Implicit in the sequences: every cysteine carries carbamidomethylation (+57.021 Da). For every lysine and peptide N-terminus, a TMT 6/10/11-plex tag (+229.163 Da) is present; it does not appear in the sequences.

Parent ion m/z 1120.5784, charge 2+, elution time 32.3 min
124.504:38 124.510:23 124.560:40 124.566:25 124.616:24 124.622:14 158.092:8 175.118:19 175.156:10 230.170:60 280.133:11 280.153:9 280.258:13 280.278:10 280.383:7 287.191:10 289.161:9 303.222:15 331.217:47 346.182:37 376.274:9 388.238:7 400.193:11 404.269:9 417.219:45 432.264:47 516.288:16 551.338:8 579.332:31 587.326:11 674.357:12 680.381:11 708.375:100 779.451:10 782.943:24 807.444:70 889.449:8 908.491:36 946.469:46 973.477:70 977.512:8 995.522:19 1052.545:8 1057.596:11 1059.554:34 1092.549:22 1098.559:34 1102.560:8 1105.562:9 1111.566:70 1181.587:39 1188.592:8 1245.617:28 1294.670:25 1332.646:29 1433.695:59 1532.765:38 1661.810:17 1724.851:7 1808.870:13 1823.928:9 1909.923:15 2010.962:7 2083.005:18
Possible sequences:
1. TTFEVTSGEIGSQSAVAGGGR - 99%
Mods: only the fixed ones; Formula: C91[13C]4H155N26[15N]O35; Theoretical neutral mass: 2239.1283 Da; Share of listed intensity explained: 71%; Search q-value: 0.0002; Protein's organism: Oceanidesulfovibrio marinus; Observed mass: 2239.142 Da; Order not shown by the fragments: S12-Q13
Ion assignments: 708.375 -> b4; 807.444 -> b5; 1111.566 -> prec-H2O^2+; 230.170 -> intact tag; 1433.695 -> y16; 432.264 -> b2; 331.217 -> b1; 946.469 -> y11; 417.219 -> y5; 1181.587 -> b9; 1532.765 -> y17; 346.182 -> y4; 908.491 -> b6; 1059.554 -> y12; 579.332 -> b3; 1332.646 -> y15; 1245.617 -> y14; 1294.670 -> b10; 995.522 -> b7; 175.118 -> y1; 1661.810 -> y18; 516.288 -> y6; 303.222 -> a1; 1909.923 -> y20; 1808.870 -> y19; 674.357 -> y8; 680.381 -> a4; 587.326 -> y7; 400.193 -> y5-NH3; 779.451 -> a5; 289.161 -> y3; 1823.928 -> b16; 404.269 -> a2; 889.449 -> y10; 158.092 -> y1-NH3; 551.338 -> a3; 977.512 -> b7-H2O; 1052.545 -> b8; 1188.592 -> y13; 1724.851 -> b15

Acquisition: Biological source: Oceanidesulfovibrio marinus. Digestion was done with trypsin. The spectra come from Q Exactive Plus, and fragmentation was by HCD.